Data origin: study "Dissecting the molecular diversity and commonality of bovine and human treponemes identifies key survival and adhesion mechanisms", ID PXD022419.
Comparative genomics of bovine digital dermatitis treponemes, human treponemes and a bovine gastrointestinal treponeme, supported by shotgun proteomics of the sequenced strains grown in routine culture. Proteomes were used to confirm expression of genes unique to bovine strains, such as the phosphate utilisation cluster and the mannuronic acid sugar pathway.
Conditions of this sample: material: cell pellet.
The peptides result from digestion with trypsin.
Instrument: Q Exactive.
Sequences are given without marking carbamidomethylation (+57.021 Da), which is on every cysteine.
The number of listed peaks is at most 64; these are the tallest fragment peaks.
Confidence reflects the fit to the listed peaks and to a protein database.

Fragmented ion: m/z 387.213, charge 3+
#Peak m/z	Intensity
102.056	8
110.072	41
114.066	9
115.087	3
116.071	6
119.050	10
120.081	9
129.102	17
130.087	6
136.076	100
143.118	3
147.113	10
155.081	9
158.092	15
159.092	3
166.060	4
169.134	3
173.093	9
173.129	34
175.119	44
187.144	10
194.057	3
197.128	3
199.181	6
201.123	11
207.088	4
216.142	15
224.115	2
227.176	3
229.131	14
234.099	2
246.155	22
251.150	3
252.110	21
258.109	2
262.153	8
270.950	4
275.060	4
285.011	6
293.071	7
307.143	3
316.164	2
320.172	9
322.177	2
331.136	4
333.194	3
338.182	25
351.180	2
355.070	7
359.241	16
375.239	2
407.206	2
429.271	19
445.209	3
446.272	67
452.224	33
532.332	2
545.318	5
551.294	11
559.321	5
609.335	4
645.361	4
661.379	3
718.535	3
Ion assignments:
136.076 → immonium Y
446.272 → y4
175.119 → y1
110.072 → immonium H
173.129 → a2
452.224 → b4
338.182 → b3
246.155 → y2
252.110 → internal HN
359.241 → y3
158.092 → y1-NH3
229.131 → y2-NH3
201.123 → b2
551.294 → b5
320.172 → b3-H2O
609.335 → y5
251.150 → internal IH
224.115 → internal HN-CO
351.180 → internal HNV
Best candidate: SIHNVYSLAR, near certain, 99%
Mods: none; Intensity explained: 65%; Cleavages seen: 8 of 9; Protein match: Ferritin (ftnA, A0A0B7GY71); Neutral mass: 1158.617 Da; Order not fixed by the main ion series: S1-I2